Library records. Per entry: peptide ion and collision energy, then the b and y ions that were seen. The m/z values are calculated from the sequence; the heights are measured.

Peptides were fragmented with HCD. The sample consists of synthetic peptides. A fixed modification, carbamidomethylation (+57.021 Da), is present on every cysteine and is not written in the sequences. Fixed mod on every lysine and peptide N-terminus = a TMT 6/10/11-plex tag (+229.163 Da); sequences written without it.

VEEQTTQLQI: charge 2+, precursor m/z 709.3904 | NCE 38
132.102	70	y1
260.160	160	y2
329.239	370	b1
458.281	470	b2
587.324	889	b3
715.382	999	b4
816.430	539	b5
917.478	350	b6
1045.536	509	b7
1158.620	80	b8

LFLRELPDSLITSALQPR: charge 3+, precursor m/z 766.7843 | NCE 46
175.119	340	y1
272.172	599	y2
343.254	579	b1
380.258	360	b4^2
400.230	250	y3
444.779	180	b5^2
490.323	719	b2
513.314	170	y4
549.847	60	b7^2
584.352	160	y5
603.407	330	b3
607.361	999	b8^2
650.877	509	b9^2
671.383	310	y6
707.419	380	b10^2
759.508	30	b4
763.961	130	b11^2
772.431	490	y7
814.485	40	b12^2
885.515	210	y8
888.550	40	b5
998.599	40	y9
1001.635	40	b6
1085.631	280	y10
1200.658	40	y11
1213.714	140	b8
1297.711	110	y12
1300.746	50	b9

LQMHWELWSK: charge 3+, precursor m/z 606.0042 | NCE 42
343.254	270	b1
370.210	450	b4^2
376.276	370	y1
463.249	190	b5^2
463.308	779	y2
471.313	999	b2
527.771	280	b6^2
584.313	40	b7^2
602.353	939	b3
649.387	450	y3
739.412	460	b4
762.471	210	y4
891.514	110	y5
925.492	30	b5
1054.534	20	b6
1077.593	20	y6

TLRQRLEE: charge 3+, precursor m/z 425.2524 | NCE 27
148.060	999	y1
277.103	115	y2
300.705	769	b3^2
331.218	538	b1
415.728	115	y6^2
442.785	269	b5^2
444.302	461	b2
472.270	154	y7^2
546.288	192	y4
674.347	538	y5

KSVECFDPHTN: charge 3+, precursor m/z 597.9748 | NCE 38
133.061	30	y1
234.108	30	y2
294.218	30	b1^2
337.734	40	b2^2
371.167	60	y3
387.268	50	b3^2
451.789	130	b4^2
468.220	110	y4
531.805	170	b5^2
587.428	20	b1
605.339	60	b6^2
662.852	999	b7^2
711.379	40	b8^2
902.571	20	b4
1324.697	10	b7

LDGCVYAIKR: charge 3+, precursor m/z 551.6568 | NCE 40
175.119	619	y1
266.692	30	y2^2
323.234	30	y3^2
343.254	180	b1
358.753	50	y4^2
440.284	70	y5^2
458.281	410	b2
489.819	50	y6^2
515.303	999	b3
569.834	30	y7^2
598.345	619	y8^2
645.461	60	y3
655.858	250	y9^2
675.333	649	b4
716.498	110	y4
739.926	200	b9^2
774.402	420	b5
879.561	180	y5
937.465	190	b6
978.630	60	y6
1008.502	190	b7
1121.586	70	b8
1195.682	60	y8
1310.709	70	y9

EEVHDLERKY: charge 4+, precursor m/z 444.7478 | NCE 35
182.081	30	y1
348.224	80	y3^2
359.213	260	b1
362.695	90	b4^2
397.222	490	y7^3
412.745	50	y4^2
420.208	180	b5^2
430.245	70	y8^3
469.287	430	y5^2
476.750	30	b6^2
488.255	939	b2
526.801	999	y6^2
539.339	70	y2
541.272	30	b7^2
587.324	460	b3
595.330	400	y7^2
644.864	20	y8^2
709.385	50	y9^2